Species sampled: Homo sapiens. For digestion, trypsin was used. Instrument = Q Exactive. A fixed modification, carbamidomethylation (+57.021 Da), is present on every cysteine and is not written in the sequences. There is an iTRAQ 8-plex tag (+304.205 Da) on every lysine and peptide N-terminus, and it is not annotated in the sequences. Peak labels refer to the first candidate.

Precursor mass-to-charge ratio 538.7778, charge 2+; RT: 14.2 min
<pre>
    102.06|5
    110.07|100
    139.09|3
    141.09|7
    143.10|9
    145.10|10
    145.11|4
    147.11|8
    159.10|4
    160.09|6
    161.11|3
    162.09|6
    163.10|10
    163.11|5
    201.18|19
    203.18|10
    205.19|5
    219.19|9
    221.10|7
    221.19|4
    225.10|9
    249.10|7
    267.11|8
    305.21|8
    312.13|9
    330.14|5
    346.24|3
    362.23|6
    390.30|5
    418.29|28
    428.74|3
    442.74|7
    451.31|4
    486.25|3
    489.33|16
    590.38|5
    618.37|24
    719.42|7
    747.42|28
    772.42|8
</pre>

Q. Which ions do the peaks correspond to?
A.
| m/z | ion |
|---|---|
| 110.07 | immonium H |
| 418.29 | b1 |
| 747.42 | b4 |
| 618.37 | b3 |
| 489.33 | b2 |
| 312.13 | y3-H2O |
| 225.10 | internal HS |
| 267.11 | internal EH |
| 305.21 | tag ion |
| 442.74 | b5++ |
| 719.42 | a4 |
| 249.10 | internal EH-H2O |
| 102.06 | immonium E |
| 330.14 | y3 |
| 390.30 | a1 |
| 590.38 | a3 |
| 486.25 | b6++ |

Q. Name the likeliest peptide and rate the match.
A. LAEEHSS (0.95)

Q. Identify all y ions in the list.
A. y3.